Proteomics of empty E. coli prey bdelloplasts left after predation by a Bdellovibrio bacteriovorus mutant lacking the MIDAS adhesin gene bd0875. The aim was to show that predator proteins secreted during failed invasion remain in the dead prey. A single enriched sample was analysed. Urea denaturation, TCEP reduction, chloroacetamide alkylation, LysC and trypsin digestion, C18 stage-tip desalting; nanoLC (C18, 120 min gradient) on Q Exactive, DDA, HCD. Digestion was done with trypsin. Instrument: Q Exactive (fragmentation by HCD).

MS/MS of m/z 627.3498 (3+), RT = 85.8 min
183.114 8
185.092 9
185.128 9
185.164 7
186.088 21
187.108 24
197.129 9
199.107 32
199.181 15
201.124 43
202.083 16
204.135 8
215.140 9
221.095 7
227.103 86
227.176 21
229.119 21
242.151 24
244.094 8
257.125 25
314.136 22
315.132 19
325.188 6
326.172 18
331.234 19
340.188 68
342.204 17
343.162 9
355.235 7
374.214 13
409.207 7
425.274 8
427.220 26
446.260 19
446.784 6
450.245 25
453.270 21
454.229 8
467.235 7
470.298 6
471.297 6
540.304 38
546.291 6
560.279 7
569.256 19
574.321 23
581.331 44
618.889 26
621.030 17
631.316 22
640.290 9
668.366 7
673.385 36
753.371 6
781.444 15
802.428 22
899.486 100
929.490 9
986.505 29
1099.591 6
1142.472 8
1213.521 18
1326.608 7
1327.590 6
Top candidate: ISPELLQISPEVQDALK
Posterior probability: 0.99
Theoretical neutral mass: 1879.0302 Da
Precursor mass error: -1.4 ppm
Bond coverage: 11 of 16
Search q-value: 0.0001
Order taken from the database: I1-S2, P3-E4, L6-Q7, A15-K17
Ions assigned:
183.114 8 b2-H2O
185.092 9 none
185.128 9 none
185.164 7 none
186.088 21 none
187.108 24 none
197.129 9 none
199.107 32 none
199.181 15 none
201.124 43 b2
202.083 16 none
204.135 8 none
215.140 9 none
221.095 7 none
227.103 86 none
227.176 21 none
229.119 21 none
242.151 24 none
244.094 8 none
257.125 25 none
314.136 22 int SPE
315.132 19 int QDA
325.188 6 none
326.172 18 int PEV
331.234 19 y3
340.188 68 int PEL
342.204 17 none
343.162 9 int VQD
355.235 7 int LLQ
374.214 13 none
409.207 7 b4-H2O
425.274 8 none
427.220 26 b4
446.260 19 y4
446.784 6 none
450.245 25 y8^2
453.270 21 int PELL
454.229 8 int PEVQ
467.235 7 none
470.298 6 none
471.297 6 none
540.304 38 b5
546.291 6 none
560.279 7 none
569.256 19 int PEVQD
574.321 23 y5
581.331 44 int PELLQ
618.889 26 none
621.030 17 none
631.316 22 none
640.290 9 int PEVQDA
668.366 7 none
673.385 36 y6
753.371 6 none
781.444 15 b7
802.428 22 y7
899.486 100 y8
929.490 9 none
986.505 29 y9
1099.591 6 y10
1142.472 8 none
1213.521 18 none
1326.608 7 none
1327.590 6 none